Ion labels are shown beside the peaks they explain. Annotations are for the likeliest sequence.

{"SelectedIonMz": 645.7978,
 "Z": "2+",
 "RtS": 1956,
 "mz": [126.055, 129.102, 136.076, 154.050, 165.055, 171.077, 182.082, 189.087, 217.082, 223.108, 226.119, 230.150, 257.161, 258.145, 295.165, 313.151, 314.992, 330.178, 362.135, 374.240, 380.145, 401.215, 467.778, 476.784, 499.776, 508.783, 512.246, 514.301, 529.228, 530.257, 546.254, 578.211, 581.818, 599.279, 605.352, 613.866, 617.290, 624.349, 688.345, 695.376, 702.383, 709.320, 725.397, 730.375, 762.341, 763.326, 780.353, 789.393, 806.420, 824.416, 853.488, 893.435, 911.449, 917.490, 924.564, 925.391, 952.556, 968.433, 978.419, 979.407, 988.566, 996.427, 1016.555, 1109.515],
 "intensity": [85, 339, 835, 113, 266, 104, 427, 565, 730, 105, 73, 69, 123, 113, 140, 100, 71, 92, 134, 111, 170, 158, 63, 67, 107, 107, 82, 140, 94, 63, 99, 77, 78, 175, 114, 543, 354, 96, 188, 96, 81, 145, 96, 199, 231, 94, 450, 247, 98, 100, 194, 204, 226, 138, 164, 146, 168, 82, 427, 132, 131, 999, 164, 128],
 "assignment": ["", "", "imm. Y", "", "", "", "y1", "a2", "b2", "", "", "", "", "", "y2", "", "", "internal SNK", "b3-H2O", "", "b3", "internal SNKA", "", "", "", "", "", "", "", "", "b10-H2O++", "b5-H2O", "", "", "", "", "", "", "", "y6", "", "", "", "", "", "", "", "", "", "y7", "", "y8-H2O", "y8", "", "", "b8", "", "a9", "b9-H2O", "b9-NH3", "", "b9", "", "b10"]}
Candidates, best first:
  SEYSESNKAIY (99%)
Mods: none
Calculated monoisotopic mass: 1289.5776 Da
Error: +2.7 ppm
Explained intensity: 48%
Bond coverage: 7 of 10
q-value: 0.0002
Source protein: Protein Lines homolog 1 (LINS1, Q8NG48)
Protein positions: 179-189
Precursor neutral mass: 1289.581 Da
Order taken from the database: S1-E2, S6-K8

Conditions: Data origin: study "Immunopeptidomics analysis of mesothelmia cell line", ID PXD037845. In terms of species, the sample is from Homo sapiens. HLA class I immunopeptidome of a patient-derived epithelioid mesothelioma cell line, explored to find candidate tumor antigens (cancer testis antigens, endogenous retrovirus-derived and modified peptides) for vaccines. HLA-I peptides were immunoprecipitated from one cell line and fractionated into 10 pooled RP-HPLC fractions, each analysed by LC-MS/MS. The analysis was done without digesting the sample with a protease. Spectra were acquired on Orbitrap Fusion.